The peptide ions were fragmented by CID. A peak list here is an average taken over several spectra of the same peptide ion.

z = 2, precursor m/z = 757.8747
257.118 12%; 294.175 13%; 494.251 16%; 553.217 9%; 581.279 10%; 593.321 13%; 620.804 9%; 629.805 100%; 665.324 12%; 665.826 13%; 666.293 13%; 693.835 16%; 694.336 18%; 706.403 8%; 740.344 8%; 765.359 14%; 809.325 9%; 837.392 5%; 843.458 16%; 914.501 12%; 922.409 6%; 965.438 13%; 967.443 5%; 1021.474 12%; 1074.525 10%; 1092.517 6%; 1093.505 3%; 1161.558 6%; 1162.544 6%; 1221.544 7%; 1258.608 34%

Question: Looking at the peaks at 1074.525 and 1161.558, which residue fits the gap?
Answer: They sit 87.033 apart, and that matches serine (S) (residue mass 87.032).

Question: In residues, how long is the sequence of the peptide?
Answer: 15 amino acid residues.

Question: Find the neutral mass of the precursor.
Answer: M = (m/z − 1.00728) × 2 = 1513.735 Da.

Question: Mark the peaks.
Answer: y2 at 294.18 | y4 at 494.25 | y5 at 593.32 | y6 at 706.40 | y7 at 843.46 | y8 at 914.50 | y9 at 1074.53 | y10 at 1161.56 | y10²⁺ at 581.28 | y11 at 1258.61 | y11²⁺ at 629.81 | y12²⁺ at 665.32 | y13²⁺ at 693.84 | b4 at 257.12 | b9 at 809.33 | b10 at 922.41 | b11 at 1021.47 | b12 at 1092.52 | b13 at 1221.54 | y11-H2O²⁺ at 620.80 | internal PSC[Carbamidomethyl]AH at 553.22 | internal PSC[Carbamidomethyl]AHL at 666.29 | y12²⁺ M+1 at 665.83 | y13²⁺ M+1 at 694.34 | b12 M+1 at 1093.51 | y10 M+1 at 1162.54

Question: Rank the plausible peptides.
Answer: GAGAPSC[Carbamidomethyl]AHLVAEFK
Confidence: confident
Runners-up: none close

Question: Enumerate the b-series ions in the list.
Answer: b4, b9, b10, b11, b12 and b13.

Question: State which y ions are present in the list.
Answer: y2, y4, y5, y6, y7, y8, y9, y10, y11, y12 and y13.